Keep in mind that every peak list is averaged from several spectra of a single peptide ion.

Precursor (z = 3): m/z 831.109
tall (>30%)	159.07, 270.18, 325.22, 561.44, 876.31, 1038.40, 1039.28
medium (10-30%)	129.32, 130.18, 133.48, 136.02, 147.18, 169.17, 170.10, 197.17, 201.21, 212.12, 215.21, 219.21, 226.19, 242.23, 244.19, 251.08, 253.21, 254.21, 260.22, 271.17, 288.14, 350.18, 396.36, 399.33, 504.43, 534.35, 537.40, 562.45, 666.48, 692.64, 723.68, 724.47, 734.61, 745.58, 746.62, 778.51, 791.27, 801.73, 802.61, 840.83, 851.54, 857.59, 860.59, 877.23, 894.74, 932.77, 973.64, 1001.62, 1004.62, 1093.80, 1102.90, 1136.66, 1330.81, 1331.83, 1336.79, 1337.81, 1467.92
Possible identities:
#1 WTEPNLAVIHGHYLDALGPFLK | 99%
PTMs: none; Bond coverage: 15 of 21; Residues whose order the peaks leave open: W1-T2, P4-N5, G11-H12, A16-L17, P19-L21
What each peak is:
y1 147.18
y4 504.43
y5 561.44
y7 745.58
y8 860.59
y9 973.64
y10 1136.66
y12 1330.81
y13 1467.92
y13^2 734.61
y14^2 791.27
y15^2 840.83
y16^2 876.31
y17^2 932.77
y19^2 1038.40
y19^3 692.64
y20^2 1102.90
b2 288.14
y1-17 130.18
y2-18 242.23
y20-18^2 1093.80
b2-18 270.18
b3-18 399.33
b6-17 724.47
y2 or a2 260.22
immonium Y 136.02
immonium W 159.07
y5 13C 562.45
y7 13C 746.62
y12 13C 1331.83

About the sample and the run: Taxon: Zea mays. These are HCD spectra. Low-resolution MS/MS; allow 0.5 m/z on fragment masses.